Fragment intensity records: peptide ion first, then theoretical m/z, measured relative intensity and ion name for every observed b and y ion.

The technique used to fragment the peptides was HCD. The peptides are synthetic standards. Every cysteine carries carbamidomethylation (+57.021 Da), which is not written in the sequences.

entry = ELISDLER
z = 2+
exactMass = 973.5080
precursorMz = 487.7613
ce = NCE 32
Mass,int,annotation
175.119,10,y1
243.134,17,b2
304.162,4,y2
310.156,1,y5 2+
356.218,1,b3
366.698,2,y6 2+
417.246,22,y3
532.273,19,y4
558.277,1,b5
619.305,100,y5
732.389,45,y6
845.473,1,y7

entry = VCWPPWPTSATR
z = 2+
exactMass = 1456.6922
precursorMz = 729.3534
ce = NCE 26
Mass,int,annotation
175.119,2,y1
260.106,38,b2
434.236,1,y4
446.186,11,b3
458.238,3,y8 2+
506.764,100,y9 2+
543.238,4,b4
599.804,18,y10 2+
632.336,18,y6
679.819,1,y11 2+
818.416,1,y7
826.370,4,b6
915.468,23,y8
1012.521,59,y9
1198.600,11,y10

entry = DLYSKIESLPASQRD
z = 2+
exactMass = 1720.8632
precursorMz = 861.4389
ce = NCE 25
Mass,int,annotation
134.045,1,y1
229.118,12,b2
290.146,2,y2
392.182,19,b3
418.204,4,y3
479.214,19,b4
505.237,8,y4
576.274,4,y5
607.309,13,b5
622.336,16,y11 2+
665.852,31,y12 2+
673.326,100,y6
720.393,38,b6
747.383,34,y13 2+
786.410,19,y7
794.920,14,b14 2+
803.925,39,y14 2+
849.435,22,b7
873.442,42,y8
936.467,8,b8
1002.485,63,y9
1049.551,23,b9
1115.569,61,y10
1217.641,2,b11
1243.664,10,y11
1330.696,8,y12

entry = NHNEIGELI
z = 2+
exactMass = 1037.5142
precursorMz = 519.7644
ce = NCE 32
Mass,int,annotation
132.102,41,y1
245.186,35,y2
252.109,33,b2
333.154,1,b6 2+
366.152,10,b3
397.675,1,b7 2+
495.195,41,b4
608.279,36,b5
665.300,28,b6
794.343,100,b7
907.427,16,b8

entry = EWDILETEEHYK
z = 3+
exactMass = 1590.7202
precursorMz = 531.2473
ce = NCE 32
Mass,int,annotation
147.113,14,y1
224.121,1,y3 2+
288.642,1,y4 2+
310.176,24,y2
316.129,2,b2
353.164,1,y5 2+
403.688,25,y6 2+
431.156,11,b3
447.235,25,y3
468.209,14,y7 2+
524.751,72,y8 2+
544.240,6,b4
576.278,26,y4
581.293,12,y9 2+
638.806,24,y10 2+
657.324,3,b5
705.320,27,y5
731.846,1,y11 2+
806.368,100,y6
935.411,69,y7
1048.495,38,y8
1161.579,1,y9
1276.606,1,y10

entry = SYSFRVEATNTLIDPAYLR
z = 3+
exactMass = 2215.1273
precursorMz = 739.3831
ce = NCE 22
Mass,int,annotation
175.119,3,y1
251.103,6,b2
288.203,3,y2
310.182,17,y5 2+
338.135,1,b3
367.695,4,y6 2+
424.237,4,y7 2+
451.266,2,y3
470.730,1,b8 2+
480.779,3,y8 2+
521.254,3,b9 2+
522.303,3,y4
531.303,2,y9 2+
578.275,7,b10 2+
588.325,1,y10 2+
619.356,65,y5
628.799,58,b11 2+
638.848,1,y11 2+
641.304,2,b5
685.341,29,b12 2+
734.383,100,y6
740.373,72,b6
741.883,9,b13 2+
799.396,5,b14 2+
847.467,88,y7
866.473,1,y15 2+
869.415,6,b7
940.007,1,y16 2+
940.452,7,b8
960.551,16,y8
983.523,8,y17 2+
1041.500,7,b9
1061.599,5,y9
1155.543,7,b10
1175.642,2,y10
1256.591,12,b11
1369.675,8,b12
1482.759,1,b13
1597.786,1,b14

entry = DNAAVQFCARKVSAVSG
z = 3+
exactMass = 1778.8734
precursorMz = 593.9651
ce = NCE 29
Mass,int,annotation
163.071,30,y2
230.077,100,b2
262.140,5,y3
301.114,48,b3
372.151,20,b4
471.220,4,b5
517.774,5,y10 2+
519.277,9,y6
591.308,26,y11 2+
655.338,57,y12 2+
704.872,98,y13 2+
740.390,88,y14 2+
775.909,68,y15 2+
1181.609,7,y11

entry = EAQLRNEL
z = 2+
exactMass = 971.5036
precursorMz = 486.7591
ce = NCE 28
Mass,int,annotation
132.102,42,y1
201.087,19,b2
261.145,3,y2
329.146,12,b3
375.187,4,y3
386.719,9,y6 2+
421.212,5,b7 2+
531.289,82,y4
598.331,7,b5
644.373,100,y5
712.374,10,b6
772.431,75,y6
841.416,19,b7
843.468,13,y7

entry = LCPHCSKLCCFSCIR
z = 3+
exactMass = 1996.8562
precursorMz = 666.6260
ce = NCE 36
Mass,int,annotation
175.119,77,y1
274.122,60,b2
288.203,15,y2
448.234,17,y3
535.266,57,y4
682.334,55,y5
745.822,77,y11 2+
814.352,69,y12 2+
842.365,62,y6
862.878,59,y13 2+
1002.395,100,y7
1115.479,61,y8
1243.574,18,y9
1330.606,51,y10

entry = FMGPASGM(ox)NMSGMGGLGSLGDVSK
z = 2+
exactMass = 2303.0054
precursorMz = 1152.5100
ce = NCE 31
Mass,int,annotation
147.113,27,y1
234.145,83,y2
279.116,10,b2
333.213,44,y3
336.138,10,b3
448.240,21,y4
504.228,10,b5
505.262,82,y5
591.260,10,b6
618.346,46,y6
648.281,11,b7
705.378,40,y7
762.399,78,y8
875.483,23,y9
932.505,27,y10
984.945,31,y21 2+
989.526,100,y11
1013.456,32,y22 2+
1040.400,13,b10
1120.567,29,y12
1177.588,58,y13
1264.620,78,y14
1395.661,10,y15
1509.704,13,y16
1656.739,10,y17
1713.760,19,y18
1800.792,17,y19

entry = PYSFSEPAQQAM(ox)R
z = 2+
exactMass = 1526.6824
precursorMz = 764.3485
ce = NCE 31
Mass,int,annotation
175.119,14,y1
261.123,52,b2
348.155,51,b3
393.191,6,y3
409.203,10,y7 2+
495.224,10,b4
521.250,13,y4
582.256,7,b5
649.309,5,y5
711.298,11,b6
817.398,100,y7
946.441,20,y8
1033.473,35,y9
1180.542,17,y10
1267.574,40,y11

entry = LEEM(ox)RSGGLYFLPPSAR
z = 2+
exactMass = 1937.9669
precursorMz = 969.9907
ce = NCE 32
Mass,int,annotation
175.119,47,y1
243.134,14,b2
372.177,9,b3
430.241,11,y4
519.212,4,b4
527.294,100,y5
640.378,14,y6
710.888,12,y13 2+
784.406,20,y14 2+
787.446,12,y7
848.927,19,y15 2+
950.509,15,y8
1177.636,16,y11
1264.668,25,y12
1299.604,5,b11
1412.688,12,b12